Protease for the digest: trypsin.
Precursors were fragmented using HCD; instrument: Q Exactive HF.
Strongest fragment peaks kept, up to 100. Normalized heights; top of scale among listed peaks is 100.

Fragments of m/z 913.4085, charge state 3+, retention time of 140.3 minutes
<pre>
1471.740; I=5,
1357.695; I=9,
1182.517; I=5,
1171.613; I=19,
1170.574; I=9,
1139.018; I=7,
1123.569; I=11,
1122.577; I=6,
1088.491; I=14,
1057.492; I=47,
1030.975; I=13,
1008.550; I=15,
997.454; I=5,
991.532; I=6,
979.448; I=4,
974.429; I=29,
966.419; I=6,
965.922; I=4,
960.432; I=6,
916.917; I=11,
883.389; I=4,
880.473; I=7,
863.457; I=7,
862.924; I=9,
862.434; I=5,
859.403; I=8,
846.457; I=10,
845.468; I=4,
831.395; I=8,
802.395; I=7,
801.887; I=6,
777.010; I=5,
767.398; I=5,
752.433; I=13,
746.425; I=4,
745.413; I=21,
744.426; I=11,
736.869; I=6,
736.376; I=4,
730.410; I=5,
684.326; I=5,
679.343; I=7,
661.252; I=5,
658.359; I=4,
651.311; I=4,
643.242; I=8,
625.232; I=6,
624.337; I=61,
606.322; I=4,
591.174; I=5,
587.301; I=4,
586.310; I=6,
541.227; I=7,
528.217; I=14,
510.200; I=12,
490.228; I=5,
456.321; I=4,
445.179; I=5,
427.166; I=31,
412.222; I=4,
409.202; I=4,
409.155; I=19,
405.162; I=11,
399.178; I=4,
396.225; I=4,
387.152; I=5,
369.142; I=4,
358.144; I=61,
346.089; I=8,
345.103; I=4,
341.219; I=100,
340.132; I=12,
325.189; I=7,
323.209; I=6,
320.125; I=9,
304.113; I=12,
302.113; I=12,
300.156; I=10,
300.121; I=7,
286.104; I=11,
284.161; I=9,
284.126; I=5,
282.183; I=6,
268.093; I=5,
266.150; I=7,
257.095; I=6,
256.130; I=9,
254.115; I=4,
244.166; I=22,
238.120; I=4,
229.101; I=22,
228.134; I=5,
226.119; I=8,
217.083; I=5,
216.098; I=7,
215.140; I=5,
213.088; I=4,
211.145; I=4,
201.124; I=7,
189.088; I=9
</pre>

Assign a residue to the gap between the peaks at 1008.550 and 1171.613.
The observed gap, 163.063, agrees with the residue mass of tyrosine (Y), 163.063.

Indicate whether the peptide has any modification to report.
Yes, it has carbamidomethylation on C1.

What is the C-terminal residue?
K = lysine.

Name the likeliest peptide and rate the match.
C(+57.02)ITSTDIDDDMNWYQQKPGEPPK (confident, 99%)

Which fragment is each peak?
{"341.219": "y3", "624.337": "y6", "974.429": "y16 2+", "244.166": "y2", "1171.613": "y10", "1008.550": "y9", "1088.491": "y18 2+", "752.433": "y7", "1030.975": "y17 2+", "304.113": "int STD", "405.162": "int TSTD", "286.104": "int STD-H2O", "916.917": "y15 2+", "1357.695": "y11", "859.403": "y14 2+", "346.089": "int DDD", "679.343": "y11 2+", "863.457": "y8-NH3", "802.395": "y13 2+ iso1", "1139.018": "y19 2+", "991.532": "y9-NH3", "323.209": "y3-H2O", "966.419": "y16-NH3 2+ iso1", "801.887": "y13 2+", "586.310": "y10 2+", "1182.517": "y20 2+", "284.126": "int PGE", "1471.740": "y12", "965.922": "y16-NH3 2+", "736.376": "y12 2+", "606.322": "y6-H2O", "412.222": "int KPGE"}